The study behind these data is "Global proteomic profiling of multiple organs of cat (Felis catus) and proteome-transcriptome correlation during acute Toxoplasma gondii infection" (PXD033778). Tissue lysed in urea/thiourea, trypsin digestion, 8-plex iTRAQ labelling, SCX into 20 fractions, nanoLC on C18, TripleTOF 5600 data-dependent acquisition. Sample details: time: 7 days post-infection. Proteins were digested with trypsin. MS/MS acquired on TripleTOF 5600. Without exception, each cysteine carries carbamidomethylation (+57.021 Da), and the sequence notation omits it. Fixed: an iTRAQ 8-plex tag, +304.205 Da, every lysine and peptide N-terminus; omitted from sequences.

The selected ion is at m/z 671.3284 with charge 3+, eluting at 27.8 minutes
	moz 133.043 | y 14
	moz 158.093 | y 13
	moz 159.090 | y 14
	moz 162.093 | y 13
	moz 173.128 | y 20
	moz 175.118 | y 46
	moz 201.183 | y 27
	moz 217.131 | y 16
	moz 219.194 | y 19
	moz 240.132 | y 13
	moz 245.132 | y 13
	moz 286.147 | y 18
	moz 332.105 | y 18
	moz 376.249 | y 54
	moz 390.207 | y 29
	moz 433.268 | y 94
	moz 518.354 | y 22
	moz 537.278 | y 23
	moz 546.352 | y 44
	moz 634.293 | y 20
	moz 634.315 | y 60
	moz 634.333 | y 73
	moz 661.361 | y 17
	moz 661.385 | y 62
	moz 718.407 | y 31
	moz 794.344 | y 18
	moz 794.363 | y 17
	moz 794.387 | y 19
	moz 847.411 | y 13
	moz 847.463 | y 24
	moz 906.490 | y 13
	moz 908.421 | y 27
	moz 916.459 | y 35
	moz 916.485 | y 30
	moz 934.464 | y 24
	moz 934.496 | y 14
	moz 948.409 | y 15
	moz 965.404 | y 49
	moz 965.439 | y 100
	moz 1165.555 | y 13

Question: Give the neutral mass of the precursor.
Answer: First m/z − 1.00728, then × 3: 2010.963 Da.

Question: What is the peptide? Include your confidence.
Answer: AGIDGESIGNCPFSQR
How sure: near certain

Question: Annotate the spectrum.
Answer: 133.043: C(cam) immonium | 158.093: y1-NH3+ | 175.118: y1+ | 286.147: y2-NH3+ | 332.105: int. GNC | 376.249: b1+ | 390.207: y3+ | 433.268: b2+ | 518.354: a3+ | 537.278: y4+ | 546.352: b3+ | 634.333: y5+ | 661.385: b4+ | 718.407: b5+ | 794.363: y6+ | 847.463: b6+ | 906.490: a7+ | 908.421: y7+ | 916.459: b7-H2O+ | 934.464: b7+ | 948.409: y8-NH3+ | 965.439: y8+ | 1165.555: y10+